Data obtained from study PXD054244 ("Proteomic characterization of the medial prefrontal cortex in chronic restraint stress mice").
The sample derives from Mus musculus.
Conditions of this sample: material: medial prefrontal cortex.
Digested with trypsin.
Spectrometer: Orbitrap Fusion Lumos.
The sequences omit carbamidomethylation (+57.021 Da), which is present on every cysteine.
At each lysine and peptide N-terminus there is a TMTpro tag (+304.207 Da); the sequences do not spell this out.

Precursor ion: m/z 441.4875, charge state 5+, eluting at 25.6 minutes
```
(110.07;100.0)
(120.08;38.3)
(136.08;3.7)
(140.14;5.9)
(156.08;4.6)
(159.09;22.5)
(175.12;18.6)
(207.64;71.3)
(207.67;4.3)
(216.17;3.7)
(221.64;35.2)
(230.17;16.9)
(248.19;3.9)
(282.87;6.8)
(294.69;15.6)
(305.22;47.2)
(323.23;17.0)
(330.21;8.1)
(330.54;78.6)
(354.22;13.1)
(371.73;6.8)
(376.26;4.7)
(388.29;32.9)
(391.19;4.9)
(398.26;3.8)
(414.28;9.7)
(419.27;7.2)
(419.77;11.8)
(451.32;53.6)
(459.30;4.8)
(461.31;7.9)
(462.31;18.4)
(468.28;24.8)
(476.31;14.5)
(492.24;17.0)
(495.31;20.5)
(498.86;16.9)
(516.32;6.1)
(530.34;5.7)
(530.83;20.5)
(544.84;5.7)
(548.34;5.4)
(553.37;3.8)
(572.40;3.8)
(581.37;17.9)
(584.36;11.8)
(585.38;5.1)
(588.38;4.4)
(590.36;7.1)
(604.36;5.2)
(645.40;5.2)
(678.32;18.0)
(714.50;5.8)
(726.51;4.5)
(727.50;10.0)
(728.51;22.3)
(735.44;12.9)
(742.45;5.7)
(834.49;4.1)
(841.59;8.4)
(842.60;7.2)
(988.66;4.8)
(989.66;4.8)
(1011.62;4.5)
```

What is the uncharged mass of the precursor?
2202.401 Da, from (m/z − 1.00728) × 5.

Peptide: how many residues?
A total of 8 residues.

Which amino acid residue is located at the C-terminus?
Lysine (K)

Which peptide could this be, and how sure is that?
HKDAFLKK
Probability correct: 0.85

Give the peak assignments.
451.32 = y1 | 498.86 = y3^2+ | 572.40 = y4^2+ | 221.64 = b1^2+ | 495.31 = b3^2+ | 330.54 = b3^3+ | 530.83 = b4^2+ | 354.22 = b4^3+ | 604.36 = b5^2+ | 414.28 = a1 | 110.07 = imm(H) | 120.08 = imm(F) | 305.22 = tag ion

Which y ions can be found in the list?
y1, y3 and y4.

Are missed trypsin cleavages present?
The peptide has 2, after K2 and K7.